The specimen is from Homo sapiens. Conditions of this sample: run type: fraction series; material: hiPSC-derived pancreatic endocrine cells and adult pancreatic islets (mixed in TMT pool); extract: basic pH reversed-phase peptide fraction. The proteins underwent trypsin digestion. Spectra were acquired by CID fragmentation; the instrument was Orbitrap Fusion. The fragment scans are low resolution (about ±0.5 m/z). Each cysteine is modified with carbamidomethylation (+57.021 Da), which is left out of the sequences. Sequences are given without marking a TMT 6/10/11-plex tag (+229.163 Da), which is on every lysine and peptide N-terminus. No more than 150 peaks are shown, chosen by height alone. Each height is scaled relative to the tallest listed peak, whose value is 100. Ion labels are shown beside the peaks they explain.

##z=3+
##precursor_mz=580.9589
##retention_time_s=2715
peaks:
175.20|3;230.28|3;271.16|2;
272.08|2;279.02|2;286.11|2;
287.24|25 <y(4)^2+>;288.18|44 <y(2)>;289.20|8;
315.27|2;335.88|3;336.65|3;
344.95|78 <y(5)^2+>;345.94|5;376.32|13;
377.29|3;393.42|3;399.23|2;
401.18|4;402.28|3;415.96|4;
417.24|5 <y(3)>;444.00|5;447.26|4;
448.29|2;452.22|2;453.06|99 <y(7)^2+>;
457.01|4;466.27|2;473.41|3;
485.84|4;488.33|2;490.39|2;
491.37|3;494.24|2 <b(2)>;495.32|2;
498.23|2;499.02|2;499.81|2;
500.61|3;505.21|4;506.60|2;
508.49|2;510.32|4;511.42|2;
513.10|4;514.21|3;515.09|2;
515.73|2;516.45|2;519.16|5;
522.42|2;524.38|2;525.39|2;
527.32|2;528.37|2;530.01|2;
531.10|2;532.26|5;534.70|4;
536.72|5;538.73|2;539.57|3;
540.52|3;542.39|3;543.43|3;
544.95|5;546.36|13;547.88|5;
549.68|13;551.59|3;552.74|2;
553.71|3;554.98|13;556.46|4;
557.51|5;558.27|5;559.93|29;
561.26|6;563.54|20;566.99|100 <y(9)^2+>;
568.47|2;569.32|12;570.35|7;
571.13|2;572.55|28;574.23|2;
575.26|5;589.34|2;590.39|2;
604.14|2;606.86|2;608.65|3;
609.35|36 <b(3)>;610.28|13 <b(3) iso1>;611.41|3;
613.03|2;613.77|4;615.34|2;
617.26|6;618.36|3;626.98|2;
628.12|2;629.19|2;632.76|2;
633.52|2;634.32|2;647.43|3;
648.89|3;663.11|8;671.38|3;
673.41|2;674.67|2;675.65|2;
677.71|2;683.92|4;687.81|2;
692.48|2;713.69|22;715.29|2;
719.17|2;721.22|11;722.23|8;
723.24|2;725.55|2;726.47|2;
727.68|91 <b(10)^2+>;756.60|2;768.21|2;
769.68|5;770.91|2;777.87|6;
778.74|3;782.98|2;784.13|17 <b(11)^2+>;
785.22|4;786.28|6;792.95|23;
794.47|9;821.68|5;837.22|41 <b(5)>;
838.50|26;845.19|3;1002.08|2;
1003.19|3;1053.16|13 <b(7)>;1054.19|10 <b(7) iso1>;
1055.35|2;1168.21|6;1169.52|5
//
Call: YTDLDTDDRELR
Match confidence: very strong
PTMs: only the fixed ones; Formula: C70[13C]4H118N19[15N]O28; Calculated monoisotopic mass: 1739.8529 Da; Mass error: +1.1 ppm; Share of listed intensity explained: 48%; Bond coverage: 8 of 11; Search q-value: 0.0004; Protein: FRAS1-related extracellular matrix protein 2 (FREM2, Q5SZK8); Taxon: Homo sapiens; Measured neutral mass: 1739.855 Da; Residues whose order the peaks leave open: Y1-T2, L4-D5, T6-D7